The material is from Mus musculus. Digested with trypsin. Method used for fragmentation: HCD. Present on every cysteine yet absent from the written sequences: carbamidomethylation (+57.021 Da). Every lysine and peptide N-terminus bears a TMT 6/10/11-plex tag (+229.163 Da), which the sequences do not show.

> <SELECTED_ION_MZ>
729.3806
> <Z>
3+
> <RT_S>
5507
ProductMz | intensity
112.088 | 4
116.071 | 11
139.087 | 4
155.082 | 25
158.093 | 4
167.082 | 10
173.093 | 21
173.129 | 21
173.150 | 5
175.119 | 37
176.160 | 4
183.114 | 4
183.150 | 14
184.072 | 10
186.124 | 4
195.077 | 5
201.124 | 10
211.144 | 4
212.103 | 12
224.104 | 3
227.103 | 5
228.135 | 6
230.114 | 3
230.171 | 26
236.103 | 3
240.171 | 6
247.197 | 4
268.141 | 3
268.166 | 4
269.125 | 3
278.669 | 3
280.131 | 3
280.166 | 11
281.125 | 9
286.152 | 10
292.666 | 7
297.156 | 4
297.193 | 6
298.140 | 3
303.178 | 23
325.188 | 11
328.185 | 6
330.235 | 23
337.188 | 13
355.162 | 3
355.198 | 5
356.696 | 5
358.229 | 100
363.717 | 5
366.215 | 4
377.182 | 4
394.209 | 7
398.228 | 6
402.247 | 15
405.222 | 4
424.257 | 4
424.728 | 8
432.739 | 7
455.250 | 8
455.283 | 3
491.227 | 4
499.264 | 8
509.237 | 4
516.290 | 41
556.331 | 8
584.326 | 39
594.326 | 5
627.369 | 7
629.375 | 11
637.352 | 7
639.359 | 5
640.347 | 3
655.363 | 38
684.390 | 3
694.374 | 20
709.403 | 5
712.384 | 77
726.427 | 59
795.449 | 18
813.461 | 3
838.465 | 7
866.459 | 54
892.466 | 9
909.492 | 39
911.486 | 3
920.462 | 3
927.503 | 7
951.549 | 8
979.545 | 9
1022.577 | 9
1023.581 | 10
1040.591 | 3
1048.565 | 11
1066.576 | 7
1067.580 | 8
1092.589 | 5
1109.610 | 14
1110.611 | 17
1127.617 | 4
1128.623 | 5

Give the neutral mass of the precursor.
The expression (m/z − 1.00728) × 3 evaluates to 2185.120 Da.

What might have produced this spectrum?
QPEAGPGLSLNS[Phospho]PINVQR, near certain

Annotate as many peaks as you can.
175.119 [y(1) +R], 303.178 [y(2) +Q], 402.247 [y(3) +V], 516.290 [y(4) +N], 629.375 [y(5) +I], 726.427 [y(6) +P], 363.717 [y(6)++], 358.229 [b(1) +Q], 455.283 [b(2) +P], 584.326 [b(3) +E], 655.363 [b(4) +A], 712.384 [b(5) +G], 866.459 [b(7) +PG], 979.545 [b(8) +L], 1066.576 [b(9) +S], 158.093 [y(1)-NH3], 286.152 [y(2)-NH3], 499.264 [y(4)-NH3], 709.403 [y(6)-NH3], 795.449 [y(7)-H3PO4], 398.228 [y(7)-H3PO4++], 909.492 [y(8)-H3PO4], 455.250 [y(8)-H3PO4++], 1022.577 [y(9)-H3PO4], 1109.610 [y(10)-H3PO4], 637.352 [b(4)-H2O], 694.374 [b(5)-H2O], 1048.565 [b(9)-H2O], 330.235 [a(1)], 556.331 [a(3)], 627.369 [a(4)], 684.390 [a(5)], 838.465 [a(7)], 951.549 [a(8)], 155.082 [int(GP)], 173.129 [int(LS-CO)], 183.114 [int(LS-H2O)], 183.150 [int(PI-CO)], 201.124 [int(LS)], 211.144 [int(PI)], 212.103 [int(GPG)], 227.103 [int(PE)], 228.135 [int(LN)], 268.166 [int(PGL)], 280.131 [int(PEA-H2O)], 298.140 [int(PEA)], 325.188 [int(PIN)], 355.162 [int(PEAG)], 355.198 [int(PGLS)], 424.257 [int(PINV)], 509.237 [int(PEAGPG)], 112.088 [Imm-R-NH3], 230.171 [tag ion], 1023.581 [y(9)-H3PO4 isotope], 1067.580 [b(9) isotope], 1110.611 [y(10)-H3PO4 isotope]

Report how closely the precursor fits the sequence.
We calculate m/z 729.3771, so the error is +4.8 ppm.

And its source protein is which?
Frmpd3 (Frmpd3, A0A3G0YW97), residues 1342 to 1359.

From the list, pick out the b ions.
b1, b2, b3, b4, b5, b7, b8 and b9.

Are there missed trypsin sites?
No missed sites.